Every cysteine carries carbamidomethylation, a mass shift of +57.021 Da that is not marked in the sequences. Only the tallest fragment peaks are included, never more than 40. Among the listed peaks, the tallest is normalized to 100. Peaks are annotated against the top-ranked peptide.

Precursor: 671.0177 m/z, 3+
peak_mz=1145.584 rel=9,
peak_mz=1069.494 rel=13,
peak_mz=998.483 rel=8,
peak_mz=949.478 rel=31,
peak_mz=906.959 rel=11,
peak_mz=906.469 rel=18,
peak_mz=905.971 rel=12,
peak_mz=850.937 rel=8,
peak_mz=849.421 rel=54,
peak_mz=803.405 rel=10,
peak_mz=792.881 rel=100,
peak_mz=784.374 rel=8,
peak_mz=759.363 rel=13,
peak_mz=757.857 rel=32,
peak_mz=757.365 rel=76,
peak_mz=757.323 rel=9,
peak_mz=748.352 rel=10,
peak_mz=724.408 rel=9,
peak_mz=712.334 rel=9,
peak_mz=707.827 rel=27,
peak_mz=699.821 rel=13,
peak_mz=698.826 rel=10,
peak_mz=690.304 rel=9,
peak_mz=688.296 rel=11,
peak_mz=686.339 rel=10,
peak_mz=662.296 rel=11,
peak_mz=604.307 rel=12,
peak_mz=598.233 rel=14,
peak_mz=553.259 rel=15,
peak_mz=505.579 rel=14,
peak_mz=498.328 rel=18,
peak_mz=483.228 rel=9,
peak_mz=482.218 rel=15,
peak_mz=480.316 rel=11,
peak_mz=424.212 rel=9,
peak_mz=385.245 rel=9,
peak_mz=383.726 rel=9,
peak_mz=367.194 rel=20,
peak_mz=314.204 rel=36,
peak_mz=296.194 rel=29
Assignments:
367.194: y3 +GYK
482.218: y4 +N[+0.9840]
553.259: y5 +A
803.405: y7 +HI
707.827: y12(2+)
757.365: y13(2+) +V
792.881: y14(2+) +A
849.421: y15(2+) +L
905.971: y16(2+) +L
604.307: y16(3+)
949.478: y17(2+) +S
314.204: b3 +LSL
498.328: b5 +LA
698.826: y12-H2O(2+)
748.352: y13-H2O(2+)
784.374: y14-NH3(2+)
296.194: b3-H2O
480.316: b5-H2O
385.245: int SLLA
906.469: y16(2+)+i
Proposed sequence: LSLLAVQCSHVHIAN[+0.9840]GYK, probability 95%
Modifications: deamidation on N15
Precursor error: -2.2 ppm
Share of listed intensity explained: 69%
Backbone bonds with an ion: 10 of 17
Taxon: Homo sapiens

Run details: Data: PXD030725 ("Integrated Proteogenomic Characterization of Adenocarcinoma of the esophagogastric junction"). Biological source: Homo sapiens. Sample details: material: esophagogastric junction tissue. Digestion of the proteins employed trypsin. Instrument for these spectra: autoflex.